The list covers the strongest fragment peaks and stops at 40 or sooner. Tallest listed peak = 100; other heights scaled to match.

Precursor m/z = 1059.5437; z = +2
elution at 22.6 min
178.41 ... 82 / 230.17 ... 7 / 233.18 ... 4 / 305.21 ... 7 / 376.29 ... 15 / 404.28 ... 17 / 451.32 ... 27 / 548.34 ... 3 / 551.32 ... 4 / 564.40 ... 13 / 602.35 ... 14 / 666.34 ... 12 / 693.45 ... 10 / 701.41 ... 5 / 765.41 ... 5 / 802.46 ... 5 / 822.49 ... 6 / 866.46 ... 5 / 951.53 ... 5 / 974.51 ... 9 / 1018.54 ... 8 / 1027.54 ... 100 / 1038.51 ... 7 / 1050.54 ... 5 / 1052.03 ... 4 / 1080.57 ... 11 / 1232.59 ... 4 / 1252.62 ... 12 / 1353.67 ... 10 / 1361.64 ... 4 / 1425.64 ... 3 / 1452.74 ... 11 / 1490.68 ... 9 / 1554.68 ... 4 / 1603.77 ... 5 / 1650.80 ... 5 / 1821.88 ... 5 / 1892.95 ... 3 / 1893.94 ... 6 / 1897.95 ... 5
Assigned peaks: 451.32 (y1 +K[TMTpro]) | 564.40 (y2 +I) | 693.45 (y3 +E) | 822.49 (y4 +E) | 951.53 (y5 +E) | 1080.57 (y6 +E) | 1252.62 (y8 +GD) | 1353.67 (y9 +T) | 1452.74 (y10 +V) | 404.28 (b1 +[TMTpro]-V) | 551.32 (b2 +M[Oxidation]) | 666.34 (b3 +D) | 765.41 (b4 +V) | 866.46 (b5 +T) | 1038.51 (b7 +GD) | 1425.64 (b10 +EEE) | 1554.68 (b11 +E) | 1650.80 (y12-CH4SO) | 602.35 (b3-CH4SO) | 701.41 (b4-CH4SO) | 802.46 (b5-CH4SO) | 974.51 (b7-CH4SO) | 1232.59 (b9-CH4SO) | 1361.64 (b10-CH4SO) | 1490.68 (b11-CH4SO) | 1603.77 (b12-CH4SO) | 376.29 (a1) | 1027.54 (p-CH4SO^2+) | 1050.54 (p-H2O^2+) | 305.21 (intact tag)
Candidate: [TMTpro]-VM[Oxidation]DVTGDEEEEIK[TMTpro] (99%)
Modified residues: a TMTpro tag on the N-terminus, oxidation on M2 and a TMTpro tag on K13
Formula: C77[13C]14H150N16[15N]4O34S
Monoisotopic mass: 2117.0695 Da
Mass error: +1.6 ppm
Share of listed intensity explained: 74%
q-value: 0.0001
From protein: TRAF2 and NCK-interacting protein kinase (TNIK, Q9UKE5)
Precursor neutral mass: 2117.073 Da

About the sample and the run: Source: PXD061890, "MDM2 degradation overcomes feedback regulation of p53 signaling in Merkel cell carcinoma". Organism(s): Homo sapiens. Cleavage enzyme: trypsin. Note that the data were acquired on Orbitrap Fusion Lumos with HCD fragmentation.